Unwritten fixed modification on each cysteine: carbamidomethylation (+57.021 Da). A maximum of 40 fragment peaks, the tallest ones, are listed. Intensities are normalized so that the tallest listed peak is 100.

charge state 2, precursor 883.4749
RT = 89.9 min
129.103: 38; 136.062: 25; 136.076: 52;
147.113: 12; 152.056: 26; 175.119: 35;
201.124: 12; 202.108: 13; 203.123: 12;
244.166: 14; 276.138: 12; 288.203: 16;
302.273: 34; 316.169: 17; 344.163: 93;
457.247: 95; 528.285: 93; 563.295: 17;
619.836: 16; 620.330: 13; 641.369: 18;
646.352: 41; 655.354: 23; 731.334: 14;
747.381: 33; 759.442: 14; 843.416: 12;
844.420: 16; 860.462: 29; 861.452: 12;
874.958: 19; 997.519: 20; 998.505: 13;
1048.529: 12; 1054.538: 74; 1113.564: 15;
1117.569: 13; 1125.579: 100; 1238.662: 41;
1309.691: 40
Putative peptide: (fo)-IAMLAIAGHLTQQNTR [highly likely, 90%]
PTMs: formylation on the N-terminus | Chemical formula: C75H128N24O23S | Error: +2.7 ppm | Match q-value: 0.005
Fragment ions: 175.119 -> y1, 316.169 -> a3, 344.163 -> b3, 457.247 -> b4, 528.285 -> b5, 563.295 -> y10^2+, 619.836 -> y11^2+, 641.369 -> b6, 646.352 -> y12-H2O^2+, 655.354 -> y12^2+, 747.381 -> y6, 860.462 -> y7, 874.958 -> parent-NH3^2+, 997.519 -> y8, 1054.538 -> y9, 1125.579 -> y10, 1238.662 -> y11, 1309.691 -> y12

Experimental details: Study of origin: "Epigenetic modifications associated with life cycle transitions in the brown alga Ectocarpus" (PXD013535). Organism: Ectocarpus siliculosus. Recorded for this sample: strain: Ec32; material: histones from isolated nuclei; extract: acid-extracted histones, SDS-PAGE gel band, protease digest. The digesting enzyme was trypsin. Instrument = Q Exactive HF-X; fragmentation = HCD.